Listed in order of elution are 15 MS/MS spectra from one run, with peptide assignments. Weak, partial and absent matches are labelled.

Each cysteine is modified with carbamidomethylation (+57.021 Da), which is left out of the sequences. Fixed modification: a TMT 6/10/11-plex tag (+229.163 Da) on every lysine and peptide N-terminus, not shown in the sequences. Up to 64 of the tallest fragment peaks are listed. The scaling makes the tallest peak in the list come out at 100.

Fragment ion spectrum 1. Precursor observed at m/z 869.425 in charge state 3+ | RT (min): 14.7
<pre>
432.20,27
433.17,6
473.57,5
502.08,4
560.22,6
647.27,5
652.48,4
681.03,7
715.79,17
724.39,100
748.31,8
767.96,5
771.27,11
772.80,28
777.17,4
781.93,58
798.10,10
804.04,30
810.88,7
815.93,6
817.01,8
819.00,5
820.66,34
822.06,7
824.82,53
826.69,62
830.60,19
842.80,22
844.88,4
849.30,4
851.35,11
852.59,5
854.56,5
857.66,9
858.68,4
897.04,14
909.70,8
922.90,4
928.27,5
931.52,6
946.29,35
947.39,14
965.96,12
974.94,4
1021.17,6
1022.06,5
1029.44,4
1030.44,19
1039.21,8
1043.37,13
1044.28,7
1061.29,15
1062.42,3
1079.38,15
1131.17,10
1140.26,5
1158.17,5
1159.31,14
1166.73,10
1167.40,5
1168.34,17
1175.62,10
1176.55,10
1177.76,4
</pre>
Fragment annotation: y6 748.31, y7 849.30, y8 946.29, y10^2 681.03, y11^2 724.39, y14^2 897.04, b2 432.20, b3 560.22, b4 647.27, b8 1159.31, y12-18^2 772.80, y15-98^2 931.52, y16-98^2 974.94, y17-98^2 1039.21, b8-98 1061.29, b14-98^2 909.70, y12^2 or b11-98^2 781.93, b12-98^2 or b11^2 830.60, y8 iso1 947.39, b8-98 iso1 1062.42
Rank 1: SDQSS[Phospho]TEDSGKPTGGNSGK [0.80]; else SDQSSTEDS[Phospho]GKPTGGNSGK [0.05]; else SDQS[Phospho]STEDSGKPTGGNSGK [0.05]; else SDQSST[Phospho]EDSGKPTGGNSGK [0.05]
Observed mass: 2605.253 Da

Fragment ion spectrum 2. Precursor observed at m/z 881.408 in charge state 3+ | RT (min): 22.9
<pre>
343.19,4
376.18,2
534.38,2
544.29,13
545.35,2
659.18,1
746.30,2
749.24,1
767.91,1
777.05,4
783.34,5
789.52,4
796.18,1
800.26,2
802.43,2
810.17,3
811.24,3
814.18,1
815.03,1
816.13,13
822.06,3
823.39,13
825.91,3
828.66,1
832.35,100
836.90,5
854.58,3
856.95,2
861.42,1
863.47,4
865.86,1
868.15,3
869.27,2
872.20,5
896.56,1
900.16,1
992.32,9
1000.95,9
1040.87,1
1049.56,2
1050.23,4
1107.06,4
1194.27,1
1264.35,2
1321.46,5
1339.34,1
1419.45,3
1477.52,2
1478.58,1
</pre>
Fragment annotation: y3 544.29, y5 746.30, y14^2 825.91, b13^2 836.90, y14-98^2 777.05, b17-98^2 1000.95, b16^2 or b6 992.32, y3 iso1 545.35
Rank 1: YVQEQDSGQSGS[Phospho]PSHSDPAK [0.55]; else YVQEQDSGQS[Phospho]GSPSHSDPAK [0.20]; else YVQEQDS[Phospho]GQSGSPSHSDPAK [0.10]; else YVQEQDSGQSGSPS[Phospho]HSDPAK [0.05]
Observed mass: 2641.202 Da

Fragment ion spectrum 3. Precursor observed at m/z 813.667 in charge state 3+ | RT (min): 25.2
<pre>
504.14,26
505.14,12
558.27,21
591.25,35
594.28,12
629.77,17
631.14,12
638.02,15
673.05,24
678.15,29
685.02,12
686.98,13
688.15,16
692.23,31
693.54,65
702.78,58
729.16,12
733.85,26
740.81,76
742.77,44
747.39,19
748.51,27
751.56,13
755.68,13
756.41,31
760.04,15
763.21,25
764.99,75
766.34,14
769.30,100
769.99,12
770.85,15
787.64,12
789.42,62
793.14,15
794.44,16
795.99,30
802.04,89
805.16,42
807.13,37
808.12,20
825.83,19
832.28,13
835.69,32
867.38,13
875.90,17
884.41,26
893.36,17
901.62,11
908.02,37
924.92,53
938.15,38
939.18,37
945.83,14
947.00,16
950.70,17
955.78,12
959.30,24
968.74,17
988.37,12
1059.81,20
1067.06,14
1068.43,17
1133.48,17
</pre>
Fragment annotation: y4 504.14, y5 591.25, y6 692.23, y7 807.13, y8 938.15, y13^2 747.39, b4 631.14, b5 688.15, b7 832.28, b12^2 686.98, b16^2 924.92, b19^2 1068.43, b11-98^2 594.28, b16-98^2 875.90, y7 iso1 808.12
Rank 1: AQSN[Deamidated]GSGNGS[Phospho]DSEMDTSSLER [0.45]; else AQSNGSGN[Deamidated]GS[Phospho]DSEMDTSSLER [0.15]
Observed mass: 2437.979 Da

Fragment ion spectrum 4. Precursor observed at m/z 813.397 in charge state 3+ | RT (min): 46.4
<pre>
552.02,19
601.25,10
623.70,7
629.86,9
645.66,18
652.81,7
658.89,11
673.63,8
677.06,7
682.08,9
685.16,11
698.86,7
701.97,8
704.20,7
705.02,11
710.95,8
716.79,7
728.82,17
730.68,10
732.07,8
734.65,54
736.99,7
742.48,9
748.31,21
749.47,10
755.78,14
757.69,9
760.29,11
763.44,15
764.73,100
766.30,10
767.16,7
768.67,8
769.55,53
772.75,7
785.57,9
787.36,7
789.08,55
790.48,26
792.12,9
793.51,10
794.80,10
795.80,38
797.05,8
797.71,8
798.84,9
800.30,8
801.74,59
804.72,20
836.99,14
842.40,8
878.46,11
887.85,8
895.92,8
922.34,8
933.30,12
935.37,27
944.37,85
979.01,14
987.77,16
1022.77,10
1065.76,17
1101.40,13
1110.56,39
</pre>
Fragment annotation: y8 766.30, y15^2 701.97, y17^2 795.80, b14^2 801.74, b15^2 836.99, b17^2 944.37, b18^2 987.77, y8-18 748.31, b12-98^2 673.63, b13-98^2 716.79, y8-18 iso1 749.47
Rank 1: AVSS[Phospho]PPTSPRPGSAATISSSASN [0.20]; else AVSSPPTS[Phospho]PRPGSAATISSSASN [0.10]
Observed mass: 2437.169 Da

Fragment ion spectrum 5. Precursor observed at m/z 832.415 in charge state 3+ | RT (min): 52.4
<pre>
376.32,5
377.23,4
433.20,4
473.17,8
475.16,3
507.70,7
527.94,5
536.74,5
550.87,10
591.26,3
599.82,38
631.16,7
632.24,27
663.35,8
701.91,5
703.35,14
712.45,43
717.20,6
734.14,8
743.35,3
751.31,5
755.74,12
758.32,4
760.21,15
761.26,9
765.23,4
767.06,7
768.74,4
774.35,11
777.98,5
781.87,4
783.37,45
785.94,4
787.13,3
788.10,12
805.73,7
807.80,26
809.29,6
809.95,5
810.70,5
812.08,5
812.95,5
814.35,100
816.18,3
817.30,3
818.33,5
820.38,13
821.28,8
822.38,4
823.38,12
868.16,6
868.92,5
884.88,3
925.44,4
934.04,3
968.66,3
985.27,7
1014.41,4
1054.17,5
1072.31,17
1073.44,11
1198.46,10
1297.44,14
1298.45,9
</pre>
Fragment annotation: y2 473.17, y6 1014.41, y8 1198.46, y8^2 599.82, y10^2 712.45, y11^2 755.74, y12^2 820.38, y13^2 868.16, y14^2 925.44, b5 760.21, b7 985.27, b8 1072.31, b10 1297.44, y10-98^2 663.35, y10-18^2 703.35, b5 iso1 761.26, b8 iso1 1073.44, b10 iso1 1298.45
Rank 1: DTLSNPQSPQPSPYNS[Phospho]PK [0.80]; else DTLSNPQSPQPSPY[Phospho]NSPK [0.20]
Protein: E3 ubiquitin-protein ligase NEDD4-like (Nedd4l, Q8CFI0); Observed mass: 2494.223 Da

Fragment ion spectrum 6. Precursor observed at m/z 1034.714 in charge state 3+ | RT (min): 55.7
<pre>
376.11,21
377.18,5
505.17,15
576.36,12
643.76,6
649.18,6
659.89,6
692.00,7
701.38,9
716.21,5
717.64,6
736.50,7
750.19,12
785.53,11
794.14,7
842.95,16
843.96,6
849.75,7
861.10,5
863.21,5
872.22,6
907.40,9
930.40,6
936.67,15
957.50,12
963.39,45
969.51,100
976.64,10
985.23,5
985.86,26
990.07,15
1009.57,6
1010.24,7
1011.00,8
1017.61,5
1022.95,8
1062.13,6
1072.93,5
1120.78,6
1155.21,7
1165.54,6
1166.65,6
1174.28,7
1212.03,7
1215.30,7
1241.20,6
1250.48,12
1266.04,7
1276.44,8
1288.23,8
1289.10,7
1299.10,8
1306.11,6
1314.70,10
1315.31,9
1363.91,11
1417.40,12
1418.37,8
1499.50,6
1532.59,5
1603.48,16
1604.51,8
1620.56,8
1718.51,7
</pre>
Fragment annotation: y1 376.11, y2 505.17, y3 576.36, y5 872.22, y10 1499.50, y10^2 750.19, y11^2 785.53, b4 716.21, b5 863.21, b9 1417.40, b10 1532.59, b11 1603.48, b12 1718.51, b20^2 1363.91, y9-98^2 643.76, y10-98^2 701.38, y12-98^2 794.14, y14-18^2 963.39, b10-98^2 717.64, b12-98 1620.56, b18-98^2 1215.30, b19-98^2 1250.48, b20-98^2 1315.31, y1 iso1 377.18, b9 iso1 1418.37, b11 iso1 1604.51
Rank 1: EVEEFS[Phospho]EEEDADDS[Phospho]DDS[Phospho]EAEK [0.95]
Matched intensity: 41%; Protein: WW domain-binding protein 11 (Wbp11, Q923D5); Observed mass: 3101.120 Da; Order not shown by the fragments: E1-E4, S6-E9, D13-D16, S17-E18

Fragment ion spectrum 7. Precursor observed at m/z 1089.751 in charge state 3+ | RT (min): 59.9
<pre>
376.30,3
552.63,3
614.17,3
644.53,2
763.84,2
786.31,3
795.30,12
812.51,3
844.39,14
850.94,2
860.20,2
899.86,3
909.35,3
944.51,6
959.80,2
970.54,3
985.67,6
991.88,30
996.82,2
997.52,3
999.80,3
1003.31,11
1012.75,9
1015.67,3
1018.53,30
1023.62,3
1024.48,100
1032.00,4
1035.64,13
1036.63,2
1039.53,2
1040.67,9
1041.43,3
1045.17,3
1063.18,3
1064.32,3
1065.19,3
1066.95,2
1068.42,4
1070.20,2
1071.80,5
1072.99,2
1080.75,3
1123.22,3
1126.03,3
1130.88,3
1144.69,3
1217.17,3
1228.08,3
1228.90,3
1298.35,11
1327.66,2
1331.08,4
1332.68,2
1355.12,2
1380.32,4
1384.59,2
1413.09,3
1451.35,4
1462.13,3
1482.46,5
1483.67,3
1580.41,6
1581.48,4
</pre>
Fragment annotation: y1 376.30, y3 614.17, y12^2 844.39, y14^2 944.51, y22^2 1462.13, b9 1380.32, b10 1451.35, b11 1580.41, y12-98^2 795.30, y15-98^2 959.80, y21-98^2 1384.59, y22-98^2 1413.09, b11-98 1482.46, b11 iso1 1581.48
Rank 1: DGS[Phospho]EQT[Phospho]DEEAEGPFS[Phospho]DDEM[Oxidation]VTHK [0.85]
Matched intensity: 18%; Protein: Receptor expression-enhancing protein 3 (Reep3, Q99KK1); Observed mass: 3266.231 Da; Order not shown by the fragments: G2-E9, G12-V20, T21-H22

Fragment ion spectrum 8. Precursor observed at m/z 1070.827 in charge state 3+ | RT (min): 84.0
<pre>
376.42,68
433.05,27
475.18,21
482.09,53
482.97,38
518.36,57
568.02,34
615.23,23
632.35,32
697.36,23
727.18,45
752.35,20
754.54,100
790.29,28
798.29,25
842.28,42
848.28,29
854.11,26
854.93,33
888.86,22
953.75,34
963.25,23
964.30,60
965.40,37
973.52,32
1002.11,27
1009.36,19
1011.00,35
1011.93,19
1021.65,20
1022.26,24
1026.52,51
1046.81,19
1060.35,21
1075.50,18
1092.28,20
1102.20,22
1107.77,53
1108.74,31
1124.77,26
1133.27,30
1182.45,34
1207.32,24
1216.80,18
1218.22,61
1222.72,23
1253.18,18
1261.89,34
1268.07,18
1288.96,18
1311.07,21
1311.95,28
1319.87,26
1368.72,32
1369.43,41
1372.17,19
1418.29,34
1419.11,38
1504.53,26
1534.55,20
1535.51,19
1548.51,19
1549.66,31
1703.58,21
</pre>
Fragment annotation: y1 376.42, y2 475.18, y5 848.28, y6 963.25, y7 1092.28, y8 1207.32, y12 1703.58, b4 615.23, b5 752.35, b8^2 518.36, b9^2 568.02, b10^2 632.35, b11^2 697.36, b12^2 754.54, b13^2 790.29, b14^2 854.93, b17^2 1060.35, b19^2 1182.45, b21^2 1311.07, b22^2 1368.72, b23^2 1418.29, y11-98 1534.55, b15-98^2 888.86, b16-98^2 953.75, b17-98^2 1011.00, b19-98^2 1133.27, b22-98^2 1319.87, b23-98^2 1369.43, b18-98^2 or y7-17 1075.50, b18^2 or y18-98^2 1124.77, y11-98 iso1 1535.51
Rank 1: ISGQHLVAVEEDAES[Phospho]EDEDEEDVK [0.99]
Matched intensity: 49%; Protein: Nucleophosmin (Npm1, Q61937); Observed mass: 3209.459 Da; Order not shown by the fragments: I1-Q4, L6-A8, S15-E16

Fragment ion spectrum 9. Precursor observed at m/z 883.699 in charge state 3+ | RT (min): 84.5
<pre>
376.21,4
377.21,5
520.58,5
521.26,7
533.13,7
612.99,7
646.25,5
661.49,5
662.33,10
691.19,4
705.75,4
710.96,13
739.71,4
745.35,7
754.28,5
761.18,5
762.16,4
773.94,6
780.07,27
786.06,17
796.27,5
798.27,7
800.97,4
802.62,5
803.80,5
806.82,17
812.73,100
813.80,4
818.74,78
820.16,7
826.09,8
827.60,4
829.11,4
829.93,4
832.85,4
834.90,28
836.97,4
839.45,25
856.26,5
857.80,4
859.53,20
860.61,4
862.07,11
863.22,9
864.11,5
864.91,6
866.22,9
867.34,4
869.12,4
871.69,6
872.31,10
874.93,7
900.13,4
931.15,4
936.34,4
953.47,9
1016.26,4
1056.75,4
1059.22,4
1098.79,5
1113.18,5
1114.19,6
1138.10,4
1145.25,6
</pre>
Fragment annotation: y4 533.13, y5 646.25, b10^2 710.96, y14-18^2 866.22, b15-98^2 953.47
Rank 1: SLHGEFS[Phospho]AS[Phospho]DSS[Phospho]LTDIQETR [0.20]; else SLHGEFS[Phospho]AS[Phospho]DS[Phospho]SLTDIQETR [0.15]; else SLHGEFS[Phospho]AS[Phospho]DSSLT[Phospho]DIQETR [0.10]; else SLHGEFS[Phospho]ASDS[Phospho]S[Phospho]LTDIQETR [0.05]
Observed mass: 2648.075 Da

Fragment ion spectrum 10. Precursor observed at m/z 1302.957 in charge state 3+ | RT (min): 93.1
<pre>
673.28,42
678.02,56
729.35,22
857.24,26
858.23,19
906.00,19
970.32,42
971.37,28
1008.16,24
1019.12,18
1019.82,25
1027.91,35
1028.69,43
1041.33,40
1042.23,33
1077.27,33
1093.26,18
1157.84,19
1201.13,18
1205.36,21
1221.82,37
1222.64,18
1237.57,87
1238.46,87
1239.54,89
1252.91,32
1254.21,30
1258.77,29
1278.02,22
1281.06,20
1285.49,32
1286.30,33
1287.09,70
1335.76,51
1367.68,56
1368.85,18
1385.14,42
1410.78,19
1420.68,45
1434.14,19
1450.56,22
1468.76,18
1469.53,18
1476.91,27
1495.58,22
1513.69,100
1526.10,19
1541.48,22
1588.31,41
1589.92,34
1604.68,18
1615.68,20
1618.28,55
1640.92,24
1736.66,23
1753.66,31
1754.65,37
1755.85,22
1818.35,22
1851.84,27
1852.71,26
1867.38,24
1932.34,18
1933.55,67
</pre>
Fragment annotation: y6 729.35, y7 857.24, y8 970.32, y9 1041.33, y11 1237.57, y13 1495.58, y15 1753.66, y22^2 1285.49, y29^2 1618.28, b17^2 1019.82, b18^2 1077.27, b25^2 1468.76, y15-17 1736.66, b11-98 1239.54, b12-98^2 678.02, b16-98^2 906.00, b18-98^2 1027.91, b21-98^2 1221.82, b22-98^2 1286.30, y8 iso1 971.37, y9 iso1 1042.23, y15 iso1 1754.65
Rank 1: RGNNSAVGS[Phospho]NADLTIEEDEEEEPVALQQAQQVR picked at isotope +1 [0.15]; else RGNN[Deamidated]S[Phospho]AVGSNADLTIEEDEEEEPVALQQAQQVR [0.15]; else RGNNS[Phospho]AVGSN[Deamidated]ADLTIEEDEEEEPVALQQAQQVR [0.15]; else RGN[Deamidated]NS[Phospho]AVGSNADLTIEEDEEEEPVALQQAQQVR [0.15]
Observed mass: 3905.849 Da (M+1 peak)

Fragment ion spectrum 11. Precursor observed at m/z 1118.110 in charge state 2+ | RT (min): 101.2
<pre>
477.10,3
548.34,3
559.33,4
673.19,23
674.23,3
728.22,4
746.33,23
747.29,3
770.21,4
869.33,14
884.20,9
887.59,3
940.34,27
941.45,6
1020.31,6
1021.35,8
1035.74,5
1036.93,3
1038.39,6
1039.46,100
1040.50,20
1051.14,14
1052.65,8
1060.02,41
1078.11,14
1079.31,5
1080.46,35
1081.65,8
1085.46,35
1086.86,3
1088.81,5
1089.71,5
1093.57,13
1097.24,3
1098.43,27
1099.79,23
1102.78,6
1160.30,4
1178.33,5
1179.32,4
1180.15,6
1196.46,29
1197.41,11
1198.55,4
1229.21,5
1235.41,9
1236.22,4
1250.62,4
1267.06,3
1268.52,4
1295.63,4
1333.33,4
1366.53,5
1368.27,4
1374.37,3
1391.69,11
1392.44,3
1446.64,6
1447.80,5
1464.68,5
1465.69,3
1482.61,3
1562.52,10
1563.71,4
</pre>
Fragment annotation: y2 477.10, y3 548.34, y5 746.33, y9 1196.46, y10 1295.63, y11 1366.53, y13 1562.52, b4 673.19, b5 770.21, b6 869.33, b7 940.34, b8 1039.46, y5-18 728.22, y9-98 1098.43, y11-98 1268.52, y13-98 1464.68, b8-18 1021.35, b12-98 1391.69, b4 iso1 674.23, y5 iso1 747.29, b7 iso1 941.45, b8 iso1 1040.50, y9 iso1 1197.41, y13 iso1 1563.71
Rank 1: DTLNPVAVPVSS[Phospho]PTATK [0.85]; else DTLNPVAVPVS[Phospho]SPTATK [0.10]
Matched intensity: 51%; Protein: La-related protein 4 (Larp4, Q8BWW4); Observed mass: 2234.205 Da; Order not shown by the fragments: D1-N4, P9-S12, P13-T14, T16-K17

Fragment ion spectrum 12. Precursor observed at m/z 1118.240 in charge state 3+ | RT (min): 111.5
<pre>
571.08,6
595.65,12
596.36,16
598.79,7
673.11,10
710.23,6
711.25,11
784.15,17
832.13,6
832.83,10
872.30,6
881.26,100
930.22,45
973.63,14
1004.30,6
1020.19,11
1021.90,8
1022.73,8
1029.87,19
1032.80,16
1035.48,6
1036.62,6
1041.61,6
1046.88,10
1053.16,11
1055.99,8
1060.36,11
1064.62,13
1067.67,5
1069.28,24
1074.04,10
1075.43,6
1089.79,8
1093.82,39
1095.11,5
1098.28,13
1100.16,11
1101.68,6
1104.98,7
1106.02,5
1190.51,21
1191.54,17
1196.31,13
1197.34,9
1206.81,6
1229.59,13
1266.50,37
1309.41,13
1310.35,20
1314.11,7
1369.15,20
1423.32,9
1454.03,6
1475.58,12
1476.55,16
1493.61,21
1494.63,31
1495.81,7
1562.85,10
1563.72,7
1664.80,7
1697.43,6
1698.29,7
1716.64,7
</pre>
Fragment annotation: y8 1093.82, y9 1190.51, y13 1664.80, y14^2 881.26, y15^2 930.22, y16^2 973.63, y17^2 1021.90, b4 710.23, b8 1196.31, b8^2 598.79, b9 1309.41, b11 1493.61, y8-18 1075.43, y14-18^2 872.30, b11-18 1475.58, b17-98^2 1032.80, y13-98^2 or y12^2 784.15, y9 iso1 1191.54, b8 iso1 1197.34
Rank 1: EVHDELEDLPSPPPPLS[Phospho]PPPTTSPHK picked at isotope +1 [0.55]; else EVHDELEDLPSPPPPLSPPPTTS[Phospho]PHK picked at isotope +1 [0.30]
Protein: Gephyrin (Gphn, Q8BUV3); Observed mass: 3351.698 Da (M+1 peak)

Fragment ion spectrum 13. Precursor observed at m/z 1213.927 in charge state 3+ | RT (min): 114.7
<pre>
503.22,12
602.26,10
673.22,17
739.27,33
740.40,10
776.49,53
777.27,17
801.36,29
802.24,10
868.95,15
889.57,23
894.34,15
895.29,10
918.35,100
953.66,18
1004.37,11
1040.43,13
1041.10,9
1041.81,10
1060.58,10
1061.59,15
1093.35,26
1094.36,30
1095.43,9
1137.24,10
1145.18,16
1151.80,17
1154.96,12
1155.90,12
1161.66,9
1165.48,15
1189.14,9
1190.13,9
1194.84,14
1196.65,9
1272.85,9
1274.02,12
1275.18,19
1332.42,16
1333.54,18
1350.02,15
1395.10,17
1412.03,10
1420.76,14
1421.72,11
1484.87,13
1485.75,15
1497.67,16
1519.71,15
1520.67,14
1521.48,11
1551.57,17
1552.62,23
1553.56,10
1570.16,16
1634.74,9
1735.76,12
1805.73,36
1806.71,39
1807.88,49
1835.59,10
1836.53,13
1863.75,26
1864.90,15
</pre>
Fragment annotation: y4 503.22, y5 602.26, y6 673.22, y8 801.36, y11 1040.43, y15 1551.57, y15^2 776.49, y17^2 889.57, y18^2 918.35, y19^2 953.66, y20^2 1004.37, y21^2 1061.59, y23^2 1154.96, y24^2 1190.13, y26^2 1274.02, b5 739.27, b11 1332.42, b16 1805.73, b21^2 1137.24, b29^2 1519.71, y18-98^2 868.95, b8 or b20^2 1093.35, b5 iso1 740.40, y8 iso1 802.24, b16 iso1 1806.71
Rank 1: PVLAEPQEPAASVDTAGPEPSCS[Phospho]PAAGAAVLSQR [0.85]; else PVLAEPQEPAASVDTAGPEPS[Phospho]CSPAAGAAVLSQR [0.05]
Matched intensity: 50%; Protein: Zinc finger CCHC domain-containing protein 8 (Zcchc8, Q9CYA6); Observed mass: 3638.759 Da; Order not shown by the fragments: P1-E5, P6-E8, P9-A10, S12-V13, P18-E19, P20-S21, C22-S23, P24-A26, G27-A28, L31-R34

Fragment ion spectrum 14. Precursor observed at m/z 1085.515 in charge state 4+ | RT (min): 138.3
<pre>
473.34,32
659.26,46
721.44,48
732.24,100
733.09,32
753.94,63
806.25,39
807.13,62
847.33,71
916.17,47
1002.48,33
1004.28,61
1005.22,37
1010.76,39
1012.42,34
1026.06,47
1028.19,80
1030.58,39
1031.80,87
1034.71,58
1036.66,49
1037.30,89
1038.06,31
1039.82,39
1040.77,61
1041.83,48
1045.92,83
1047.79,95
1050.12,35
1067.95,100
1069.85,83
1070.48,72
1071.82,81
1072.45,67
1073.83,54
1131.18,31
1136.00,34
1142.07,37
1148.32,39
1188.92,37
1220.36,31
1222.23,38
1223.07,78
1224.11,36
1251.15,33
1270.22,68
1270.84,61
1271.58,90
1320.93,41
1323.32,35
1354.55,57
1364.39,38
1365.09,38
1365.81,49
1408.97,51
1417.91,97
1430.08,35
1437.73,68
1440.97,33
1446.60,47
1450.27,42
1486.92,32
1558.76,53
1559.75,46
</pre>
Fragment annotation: y2 473.34, y21^2 1270.22, y21^3 847.33, y22^2 1320.93, y23^2 1364.39, b19^2 1136.00, b24^2 1417.91, b25^2 1446.60
Rank 1: YEPIPFSASM[Oxidation]N[Deamidated]ESTPTGITDHIAQGPEPNLEES[Phospho]PK [0.15]; else YEPIPFSASM[Oxidation]NESTPTGITDHIAQGPEPN[Deamidated]LEES[Phospho]PK [0.10]
Observed mass: 4338.031 Da

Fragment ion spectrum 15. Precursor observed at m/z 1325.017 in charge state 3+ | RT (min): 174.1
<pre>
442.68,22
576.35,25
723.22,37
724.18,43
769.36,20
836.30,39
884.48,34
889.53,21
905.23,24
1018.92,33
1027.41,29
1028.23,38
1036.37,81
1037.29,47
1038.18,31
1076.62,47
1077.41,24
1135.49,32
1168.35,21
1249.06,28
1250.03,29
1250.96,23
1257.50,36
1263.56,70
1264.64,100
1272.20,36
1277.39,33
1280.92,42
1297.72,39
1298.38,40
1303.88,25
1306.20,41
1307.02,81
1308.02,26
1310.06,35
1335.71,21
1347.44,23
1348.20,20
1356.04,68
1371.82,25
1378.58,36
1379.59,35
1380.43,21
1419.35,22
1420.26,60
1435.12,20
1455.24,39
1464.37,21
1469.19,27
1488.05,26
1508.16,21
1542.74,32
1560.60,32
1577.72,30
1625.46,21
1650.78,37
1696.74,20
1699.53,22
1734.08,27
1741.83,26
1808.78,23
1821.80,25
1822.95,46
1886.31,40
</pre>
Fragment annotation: y3 576.35, y4 723.22, y5 836.30, y7 1036.37, y8 1135.49, y10 1263.56, b13^2 1018.92, b14^2 1076.62, b18^2 1298.38, b25^2 1625.46, b3-98 769.36, b4-98 884.48, b4-98^2 442.68, b11-98 1696.74, b12-98^2 905.23, b14-98^2 1027.41, b18-98^2 1249.06, b19-98^2 1306.20, b21^2 or b22-98^2 1419.35, y7 iso1 1037.29
Rank 1: KLS[Phospho]DFGQETSYIEDNSNQNGAVSLIFSLK picked at isotope +1 [0.50]; else KLSDFGQETS[Phospho]YIEDNSNQNGAVSLIFSLK picked at isotope +1 [0.30]; else KLSDFGQET[Phospho]SYIEDNSNQNGAVSLIFSLK picked at isotope +1 [0.15]
Protein: Phenylalanine-4-hydroxylase (Pah, P16331); Observed mass: 3972.029 Da (M+1 peak)

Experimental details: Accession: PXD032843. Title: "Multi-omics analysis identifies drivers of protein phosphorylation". Derived from Mus musculus. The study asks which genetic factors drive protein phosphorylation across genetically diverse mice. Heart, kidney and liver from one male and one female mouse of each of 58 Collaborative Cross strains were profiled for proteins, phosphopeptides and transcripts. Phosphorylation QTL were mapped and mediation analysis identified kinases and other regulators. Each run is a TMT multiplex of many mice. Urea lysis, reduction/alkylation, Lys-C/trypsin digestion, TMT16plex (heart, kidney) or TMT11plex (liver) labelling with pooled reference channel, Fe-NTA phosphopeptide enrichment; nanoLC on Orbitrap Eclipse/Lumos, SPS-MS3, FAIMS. Conditions of this sample: strain: Collaborative Cross strains (mixed in multiplex); material: liver; treatment: fasted 6 hours; extract: Fe-NTA phosphopeptide enrichment; multiplexed samples: male and female mice of 58 Collaborative Cross strains plus pooled reference. Digestion was done with trypsin. Fragmented by CID. Fragment m/z values are accurate only to about 0.5.